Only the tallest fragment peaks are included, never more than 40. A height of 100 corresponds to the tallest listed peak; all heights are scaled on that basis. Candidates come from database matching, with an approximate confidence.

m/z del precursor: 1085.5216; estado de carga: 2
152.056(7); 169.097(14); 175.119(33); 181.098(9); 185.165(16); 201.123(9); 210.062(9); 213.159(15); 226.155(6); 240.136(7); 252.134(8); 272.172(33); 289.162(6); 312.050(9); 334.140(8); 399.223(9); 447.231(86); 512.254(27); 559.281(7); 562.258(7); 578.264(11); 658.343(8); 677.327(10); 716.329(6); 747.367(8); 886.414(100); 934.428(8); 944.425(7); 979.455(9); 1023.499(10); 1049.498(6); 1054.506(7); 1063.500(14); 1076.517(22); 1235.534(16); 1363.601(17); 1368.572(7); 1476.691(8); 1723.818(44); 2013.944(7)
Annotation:
y1 175.119
y3 289.162
y5 447.231
y6 562.258
y10 1023.499
y10^2 512.254
y15^2 747.367
y17^2 886.414
y19^2 979.455
b2 213.159
b4 399.223
b6 677.327
b16 1723.818
y13-NH3 1235.534
y14-NH3 1363.601
y15-NH3 1476.691
a2 185.165
prec-H2O^2 1076.517
int(ADF) 334.140
Rank 1: VIADFMIQGGDFTRGDGTGGR - 90%
Mods: none
Calculated monoisotopic mass: 2169.0273 Da
Precursor mass error: +0.6 ppm
Cleavages seen: 8 of 20
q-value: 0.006
Organism: Caenorhabditis elegans
Measured neutral mass: 2169.029 Da

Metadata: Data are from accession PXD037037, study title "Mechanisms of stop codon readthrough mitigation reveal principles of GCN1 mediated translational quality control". Species listed for the study: Caenorhabditis elegans and Homo sapiens. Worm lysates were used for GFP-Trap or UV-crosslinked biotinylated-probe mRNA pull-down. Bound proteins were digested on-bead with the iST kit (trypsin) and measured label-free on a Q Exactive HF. The protein sample was treated with trypsin for digestion. Acquisition details: instrument Q Exactive HF, fragmentation HCD.